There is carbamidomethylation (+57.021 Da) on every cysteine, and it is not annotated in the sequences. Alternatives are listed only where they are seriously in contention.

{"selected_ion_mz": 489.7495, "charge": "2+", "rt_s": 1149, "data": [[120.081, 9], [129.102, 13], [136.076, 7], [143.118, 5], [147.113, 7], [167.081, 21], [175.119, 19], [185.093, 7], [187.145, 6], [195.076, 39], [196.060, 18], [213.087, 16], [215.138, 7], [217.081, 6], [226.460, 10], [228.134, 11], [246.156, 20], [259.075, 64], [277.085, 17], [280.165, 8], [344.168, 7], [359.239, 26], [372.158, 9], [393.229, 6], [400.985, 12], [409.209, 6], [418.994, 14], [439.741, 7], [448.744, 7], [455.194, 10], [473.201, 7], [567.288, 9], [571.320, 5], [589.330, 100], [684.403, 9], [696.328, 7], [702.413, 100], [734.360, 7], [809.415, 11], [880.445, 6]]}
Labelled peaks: y1+ 175.119 | y2+ 246.156 | y3+ 359.239 | y5+ 589.330 | y6+ 702.413 | b2+ 277.085 | y5-H2O+ 571.320 | y6-H2O+ 684.403 | b2-CH4SO+ 213.087 | b2-H2O+ 259.075 | b3-H2O+ 372.158 | b4-H2O+ 473.201 | int. LT-CO 187.145 | int. LT 215.138
Top candidate: EM(ox)LTEIAR
Match confidence: very strong
PTMs: oxidation on M2; Intensity explained: 60%; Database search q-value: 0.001; Neutral mass: 977.484 Da

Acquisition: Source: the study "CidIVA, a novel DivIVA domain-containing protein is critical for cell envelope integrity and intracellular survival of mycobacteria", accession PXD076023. The digestion used trypsin. MS instrument: orbitrap | fragmentation: HCD.